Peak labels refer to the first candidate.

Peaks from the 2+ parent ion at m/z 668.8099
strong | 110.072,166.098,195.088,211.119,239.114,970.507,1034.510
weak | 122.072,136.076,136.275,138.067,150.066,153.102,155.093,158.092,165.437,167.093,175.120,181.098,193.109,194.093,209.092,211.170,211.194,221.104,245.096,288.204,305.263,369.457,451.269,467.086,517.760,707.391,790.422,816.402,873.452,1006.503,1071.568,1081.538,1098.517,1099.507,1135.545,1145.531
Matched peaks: 175.12 -> y1 +R, 288.20 -> y2 +L, 451.27 -> y3 +Y, 707.39 -> y5 +QQ, 1098.52 -> y8 +PM[Oxidation]M[Oxidation], 239.11 -> b2 +HT, 158.09 -> y1-17, 790.42 -> y6-64, 1034.51 -> y8-64, 221.10 -> b2-18, 211.12 -> a2, 245.10 -> int(PM[Oxidation]), 110.07 -> imm(H), 136.08 -> imm(Y)
Candidate peptides:
#1 HTPM[Oxidation]M[Oxidation]QQYLR (prob. 0.99)
Modifications: oxidation on M4 and oxidation on M5
Theoretical neutral mass: 1335.6064 Da
Mass error: -0.8 ppm
Share of listed intensity explained: 62%
Bond coverage: 5 of 9
Protein match: DNA mismatch repair protein MutS (mutS, Q0KCC0)
Order taken from the database: H1-T2, P3-M5

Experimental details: Organism of origin: Cupriavidus necator H16. For digestion, trypsin was used. MS/MS acquired on Q Exactive HF. Multiply charged fragments may be listed at their singly charged m/z, since the data were charge-deconvoluted.